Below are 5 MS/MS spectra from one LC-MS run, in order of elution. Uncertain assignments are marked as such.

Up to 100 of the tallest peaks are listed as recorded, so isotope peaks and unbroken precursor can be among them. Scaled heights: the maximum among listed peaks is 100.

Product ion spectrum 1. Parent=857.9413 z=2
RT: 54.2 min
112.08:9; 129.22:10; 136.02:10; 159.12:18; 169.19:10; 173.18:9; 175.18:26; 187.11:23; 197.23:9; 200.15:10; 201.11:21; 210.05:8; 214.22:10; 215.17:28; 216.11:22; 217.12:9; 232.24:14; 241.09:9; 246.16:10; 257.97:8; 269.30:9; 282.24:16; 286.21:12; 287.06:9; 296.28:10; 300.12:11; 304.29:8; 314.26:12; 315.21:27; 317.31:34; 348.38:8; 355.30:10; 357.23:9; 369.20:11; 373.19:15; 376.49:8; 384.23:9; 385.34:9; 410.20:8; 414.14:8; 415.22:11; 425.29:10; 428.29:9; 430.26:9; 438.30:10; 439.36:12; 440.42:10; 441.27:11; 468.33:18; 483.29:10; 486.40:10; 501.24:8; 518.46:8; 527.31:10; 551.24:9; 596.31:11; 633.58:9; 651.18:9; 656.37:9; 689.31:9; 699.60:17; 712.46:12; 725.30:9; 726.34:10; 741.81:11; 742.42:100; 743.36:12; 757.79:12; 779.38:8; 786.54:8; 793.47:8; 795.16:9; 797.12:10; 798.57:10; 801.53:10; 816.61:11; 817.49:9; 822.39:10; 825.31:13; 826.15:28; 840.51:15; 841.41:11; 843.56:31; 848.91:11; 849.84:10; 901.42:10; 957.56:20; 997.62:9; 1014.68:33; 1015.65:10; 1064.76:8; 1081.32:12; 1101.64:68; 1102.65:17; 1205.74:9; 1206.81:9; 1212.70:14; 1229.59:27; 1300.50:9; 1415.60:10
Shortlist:
  LSVN[+0.9840]AQSGNTPQSLAAR - 98%
PTMs: deamidation on N4; Monoisotopic mass: 1713.8646 Da; Cleavages seen: 14 of 16; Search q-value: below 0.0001; Order not fixed by the main ion series: P11-S13
Peak labels: 175.18: y1, 246.16: y2, 317.31: y3, 430.26: y4, 742.42: y7, 843.56: y8, 957.56: y9, 1014.68: y10, 1101.64: y11, 1229.59: y12, 651.18: y13++, 1415.60: y14, 801.53: y16++, 201.11: b2, 300.12: b3, 415.22: b4, 486.40: b5, 1212.70: y12-NH3, 282.24: b3-H2O, 468.33: b5-H2O, 596.31: b6-H2O, 173.18: a2, 848.91: parent-H2O++, 743.36: y7 13C, 1015.65: y10 13C, 1102.65: y11 13C

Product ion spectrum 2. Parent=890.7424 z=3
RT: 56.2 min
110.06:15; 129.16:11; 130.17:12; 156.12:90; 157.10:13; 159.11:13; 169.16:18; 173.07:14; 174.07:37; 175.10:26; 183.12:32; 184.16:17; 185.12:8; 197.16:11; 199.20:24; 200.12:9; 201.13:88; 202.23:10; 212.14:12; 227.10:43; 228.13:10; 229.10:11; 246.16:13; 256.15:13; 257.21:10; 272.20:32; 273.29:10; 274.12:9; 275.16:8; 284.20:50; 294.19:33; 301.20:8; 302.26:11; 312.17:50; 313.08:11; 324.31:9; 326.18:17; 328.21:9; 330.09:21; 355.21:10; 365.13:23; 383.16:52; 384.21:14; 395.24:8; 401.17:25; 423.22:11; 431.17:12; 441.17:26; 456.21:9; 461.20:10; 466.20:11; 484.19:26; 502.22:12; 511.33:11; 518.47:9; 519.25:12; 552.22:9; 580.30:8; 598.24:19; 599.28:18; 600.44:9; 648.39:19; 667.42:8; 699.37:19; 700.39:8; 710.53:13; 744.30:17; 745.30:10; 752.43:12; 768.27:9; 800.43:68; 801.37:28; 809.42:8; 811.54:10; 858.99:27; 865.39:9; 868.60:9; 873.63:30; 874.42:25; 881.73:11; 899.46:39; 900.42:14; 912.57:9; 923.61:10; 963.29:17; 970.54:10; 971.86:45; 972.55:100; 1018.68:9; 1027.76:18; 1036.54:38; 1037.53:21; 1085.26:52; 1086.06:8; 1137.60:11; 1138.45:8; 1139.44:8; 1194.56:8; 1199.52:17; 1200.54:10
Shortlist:
  [+42.0106]-WTATPEPVEDTSDYHVTTSQHAR - 90%
PTMs: acetylation on the N-terminus; Monoisotopic mass: 2669.1994 Da; Cleavages seen: 17 of 22; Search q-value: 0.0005; Order not fixed by the main ion series: P5-E6, E9-D13
Peak labels: 175.10: y1, 246.16: y2, 383.16: y3, 511.33: y4, 256.15: y4++, 598.24: y5, 699.37: y6, 800.43: y7, 899.46: y8, 1036.54: y9, 1199.52: y10, 873.63: y15++, 923.61: y16++, 971.86: y17++, 1085.26: y19++, 229.10: b1, 330.09: b2, 401.17: b3, 502.22: b4, 580.30: y5-H2O, 312.17: b2-H2O, 484.19: b4-H2O, 201.13: a1, 110.06: immonium H, 159.11: immonium W, 384.21: y3 13C, 700.39: y6 13C, 801.37: y7 13C, 900.42: y8 13C, 1037.53: y9 13C, 1200.54: y10 13C

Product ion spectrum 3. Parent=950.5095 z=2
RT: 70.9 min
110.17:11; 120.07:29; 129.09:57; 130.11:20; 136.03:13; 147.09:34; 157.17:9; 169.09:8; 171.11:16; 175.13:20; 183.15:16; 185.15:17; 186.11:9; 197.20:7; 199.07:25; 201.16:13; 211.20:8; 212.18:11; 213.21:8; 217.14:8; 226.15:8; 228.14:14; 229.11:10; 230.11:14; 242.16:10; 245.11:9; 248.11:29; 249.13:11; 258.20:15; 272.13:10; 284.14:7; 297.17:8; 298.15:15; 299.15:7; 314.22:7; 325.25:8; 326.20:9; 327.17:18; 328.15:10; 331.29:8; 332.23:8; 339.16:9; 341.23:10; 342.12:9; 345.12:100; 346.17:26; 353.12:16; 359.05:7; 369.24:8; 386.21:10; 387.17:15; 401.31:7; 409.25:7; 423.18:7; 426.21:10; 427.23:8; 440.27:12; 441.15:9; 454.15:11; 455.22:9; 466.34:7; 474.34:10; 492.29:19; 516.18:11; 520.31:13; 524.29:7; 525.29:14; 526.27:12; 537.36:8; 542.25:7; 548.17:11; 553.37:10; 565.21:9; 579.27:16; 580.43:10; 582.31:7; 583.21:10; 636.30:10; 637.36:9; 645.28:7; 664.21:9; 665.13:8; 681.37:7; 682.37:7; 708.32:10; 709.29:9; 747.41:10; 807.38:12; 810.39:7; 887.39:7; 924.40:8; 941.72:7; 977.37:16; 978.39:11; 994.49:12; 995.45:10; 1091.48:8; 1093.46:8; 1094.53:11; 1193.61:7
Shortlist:
  VKN[-17.0265]DLQELAVVESFPTK - 65%
  other - 35%
Peak labels: 147.09: y1, 248.11: y2, 345.12: y3, 492.29: y4, 579.27: y5, 708.32: y6, 807.38: y7, 228.14: b2, 325.25: b3, 440.27: b4, 553.37: b5, 681.37: b6, 810.39: b7, 994.49: b9, 1093.46: b10, 129.09: y1-H2O, 230.11: y2-H2O, 327.17: y3-H2O, 211.20: b2-NH3, 423.18: b4-NH3, 664.21: b6-NH3, 297.17: a3, 525.29: a5, 977.37: y9 or b9-NH3, 120.07: immonium F

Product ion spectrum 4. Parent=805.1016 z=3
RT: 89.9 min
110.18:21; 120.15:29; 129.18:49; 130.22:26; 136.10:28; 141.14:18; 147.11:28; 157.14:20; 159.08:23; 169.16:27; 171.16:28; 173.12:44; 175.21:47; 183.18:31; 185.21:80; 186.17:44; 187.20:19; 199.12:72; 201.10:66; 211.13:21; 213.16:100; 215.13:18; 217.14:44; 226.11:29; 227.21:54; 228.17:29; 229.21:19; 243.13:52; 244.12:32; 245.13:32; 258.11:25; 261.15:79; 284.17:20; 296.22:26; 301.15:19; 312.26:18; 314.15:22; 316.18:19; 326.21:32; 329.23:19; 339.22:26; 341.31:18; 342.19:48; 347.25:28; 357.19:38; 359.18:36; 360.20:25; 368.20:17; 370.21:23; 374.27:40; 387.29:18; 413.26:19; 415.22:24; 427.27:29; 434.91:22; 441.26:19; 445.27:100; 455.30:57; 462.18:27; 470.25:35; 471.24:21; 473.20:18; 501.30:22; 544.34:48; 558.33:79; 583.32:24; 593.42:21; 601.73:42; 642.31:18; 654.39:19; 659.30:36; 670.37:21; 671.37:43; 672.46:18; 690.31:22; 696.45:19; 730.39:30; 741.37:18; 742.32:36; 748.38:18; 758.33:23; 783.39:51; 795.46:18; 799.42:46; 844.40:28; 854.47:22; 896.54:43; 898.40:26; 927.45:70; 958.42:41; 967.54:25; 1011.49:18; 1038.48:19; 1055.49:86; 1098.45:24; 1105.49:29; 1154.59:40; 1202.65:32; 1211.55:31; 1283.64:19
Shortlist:
  ISLGVK[+57.0215]QLAEDPFNNWVALNK - 70%
  other - 30%
Peak labels: 147.11: y1, 261.15: y2, 374.27: y3, 445.27: y4, 544.34: y5, 730.39: y6, 844.40: y7, 958.42: y8, 1105.49: y9, 1202.65: y10, 601.73: y10++, 659.30: y11++, 201.10: b2, 314.15: b3, 470.25: b5, 783.39: b7, 896.54: b8, 967.54: b9, 129.18: y1-H2O, 243.13: y2-H2O, 427.27: y4-H2O, 296.22: b3-H2O, 1011.49: b18-H2O++, 173.12: a2, 799.42: parent-H2O+++, 120.15: immonium F, 159.08: immonium W

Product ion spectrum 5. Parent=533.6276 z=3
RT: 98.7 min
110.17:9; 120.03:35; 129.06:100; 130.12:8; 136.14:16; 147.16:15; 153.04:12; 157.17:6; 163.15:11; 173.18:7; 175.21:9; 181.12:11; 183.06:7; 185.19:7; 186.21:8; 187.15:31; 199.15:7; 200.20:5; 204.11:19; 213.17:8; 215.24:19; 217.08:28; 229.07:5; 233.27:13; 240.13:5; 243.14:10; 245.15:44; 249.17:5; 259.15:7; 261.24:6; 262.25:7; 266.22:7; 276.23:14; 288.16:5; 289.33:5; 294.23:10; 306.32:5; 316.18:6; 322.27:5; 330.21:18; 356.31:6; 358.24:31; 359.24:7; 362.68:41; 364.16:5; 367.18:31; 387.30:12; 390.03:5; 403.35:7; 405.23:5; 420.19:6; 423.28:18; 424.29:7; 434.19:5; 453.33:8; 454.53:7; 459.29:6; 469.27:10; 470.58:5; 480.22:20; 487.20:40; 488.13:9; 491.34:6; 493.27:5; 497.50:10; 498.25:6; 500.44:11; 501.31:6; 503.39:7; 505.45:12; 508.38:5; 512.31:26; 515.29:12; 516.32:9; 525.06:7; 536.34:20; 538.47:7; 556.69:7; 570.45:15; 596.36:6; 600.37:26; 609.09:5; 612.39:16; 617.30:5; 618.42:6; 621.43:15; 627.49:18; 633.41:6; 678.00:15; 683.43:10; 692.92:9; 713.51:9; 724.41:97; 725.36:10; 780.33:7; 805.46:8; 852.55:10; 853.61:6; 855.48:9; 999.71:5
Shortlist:
  [+26.0157]-M[+15.9949]ALELFKPFIYGK - 90%
PTMs: an acetaldehyde adduct on the N-terminus and oxidation on M1; Monoisotopic mass: 1597.8578 Da; Cleavages seen: 12 of 12; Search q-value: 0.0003; Order not fixed by the main ion series: none
Peak labels: 147.16: y1, 204.11: y2, 367.18: y3, 480.22: y4, 627.49: y5, 724.41: y6, 362.68: y6++, 852.55: y7, 999.71: y8, 500.44: y8++, 621.43: y10++, 678.00: y11++, 713.51: y12++, 245.15: b2, 358.24: b3, 487.20: b4, 600.37: b5, 129.06: y1-H2O, 187.15: y2-NH3, 612.39: y10-H2O++, 469.27: b4-H2O, 217.08: a2, 330.21: a3, 120.03: immonium F, 136.14: immonium Y, 359.24: b3 13C, 488.13: b4 13C, 725.36: y6 13C, 853.61: y7 13C

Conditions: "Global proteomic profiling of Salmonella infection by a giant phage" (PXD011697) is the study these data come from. The sample is from Salmonella phage SPN3US. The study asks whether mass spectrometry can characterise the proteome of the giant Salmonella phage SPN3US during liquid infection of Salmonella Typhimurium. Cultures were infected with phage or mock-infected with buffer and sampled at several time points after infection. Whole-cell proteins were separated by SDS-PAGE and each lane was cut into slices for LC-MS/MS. The sample: material: cells; medium: M9CA medium with glucose. enzyme=trypsin. Data were collected on Orbitrap Fusion Lumos. The fragment scans are low resolution (about ±0.5 m/z).